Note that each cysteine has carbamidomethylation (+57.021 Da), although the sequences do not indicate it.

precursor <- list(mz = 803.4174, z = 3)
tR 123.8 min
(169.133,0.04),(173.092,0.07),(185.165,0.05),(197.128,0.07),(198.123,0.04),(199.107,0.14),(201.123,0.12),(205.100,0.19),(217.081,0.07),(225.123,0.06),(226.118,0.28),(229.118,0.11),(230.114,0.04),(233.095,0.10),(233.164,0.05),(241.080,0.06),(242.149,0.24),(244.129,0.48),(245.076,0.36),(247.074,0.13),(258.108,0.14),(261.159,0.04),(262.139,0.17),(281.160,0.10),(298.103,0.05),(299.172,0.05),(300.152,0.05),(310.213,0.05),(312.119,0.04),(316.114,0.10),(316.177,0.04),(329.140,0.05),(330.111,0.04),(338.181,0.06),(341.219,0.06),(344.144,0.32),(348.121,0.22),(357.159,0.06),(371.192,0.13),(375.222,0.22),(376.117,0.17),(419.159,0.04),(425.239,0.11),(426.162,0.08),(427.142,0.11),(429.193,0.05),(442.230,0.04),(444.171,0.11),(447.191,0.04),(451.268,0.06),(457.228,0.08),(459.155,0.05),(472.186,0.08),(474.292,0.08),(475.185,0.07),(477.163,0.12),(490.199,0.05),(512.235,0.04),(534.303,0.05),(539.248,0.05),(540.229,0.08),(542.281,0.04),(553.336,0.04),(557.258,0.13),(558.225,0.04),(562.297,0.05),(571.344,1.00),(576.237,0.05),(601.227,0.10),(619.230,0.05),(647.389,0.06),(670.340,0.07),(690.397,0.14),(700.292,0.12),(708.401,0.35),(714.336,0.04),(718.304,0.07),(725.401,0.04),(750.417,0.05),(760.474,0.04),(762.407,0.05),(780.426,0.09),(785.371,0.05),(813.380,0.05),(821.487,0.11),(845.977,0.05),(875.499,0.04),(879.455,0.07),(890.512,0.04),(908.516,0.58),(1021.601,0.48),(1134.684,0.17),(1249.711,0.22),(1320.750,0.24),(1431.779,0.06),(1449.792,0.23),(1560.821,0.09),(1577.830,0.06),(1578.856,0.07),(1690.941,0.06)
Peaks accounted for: 262.14: y2, 375.22: y3, 474.29: y4, 571.34: y5, 708.40: y6, 821.49: y7, 908.52: y8, 1021.60: y9, 1134.68: y10, 1249.71: y11, 1320.75: y12, 1449.79: y13, 725.40: y13++, 1690.94: y15, 845.98: y15++, 244.13: b3, 490.20: b5, 718.30: b7, 553.34: y5-H2O, 690.40: y6-H2O, 890.51: y8-H2O, 1431.78: y13-H2O, 1560.82: y14-NH3, 780.43: y14-H2O++, 226.12: b3-H2O, 357.16: b4-H2O, 472.19: b5-H2O, 601.23: b6-H2O, 700.29: b7-H2O, 813.38: b8-H2O, 169.13: internal PV-CO, 173.09: internal AT, 197.13: internal PV, 201.12: internal IS, 205.10: internal TM-CO, 217.08: internal DE-CO, 229.12: internal EV, 230.11: internal QE-CO, 233.10: internal TM, 242.15: internal LQ, 245.08: internal DE, 247.07: internal MD, 258.11: internal QE, 298.10: internal EAD-H2O, 300.15: internal ADI, 310.21: internal PVL, 316.11: internal EAD, 330.11: internal TMD-H2O, 338.18: internal SLH, 341.22: internal VLQ, 344.14: internal DEV, 348.12: internal TMD, 371.19: internal LQE, 376.12: internal MDE, 419.16: internal ATMD, 425.24: internal PVLD, 442.23: internal LQEA, 444.17: internal QEAD, 451.27: internal ISLH, 457.23: internal DEVL, 475.19: internal MDEV, 477.16: internal TMDE
Hits:
- AATMDEVLQEADIISLHPVLDK, 0.99
Formula: C105H174N26O36S | Monoisotopic mass: 2407.2305 Da | Mass error: -0.0 ppm | Matched intensity: 81% | Cleavages seen: 15 of 21 | Residues the ladder does not order: A1-T3, M4-D5, E6-V7, L8-Q9, D21-K22

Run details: This sample is of Glycine max origin. Sample conditions: material: leaf; setting: growth chamber, vermiculite; time: 28 days after planting. Protease used: trypsin. Instrument: Q Exactive HF.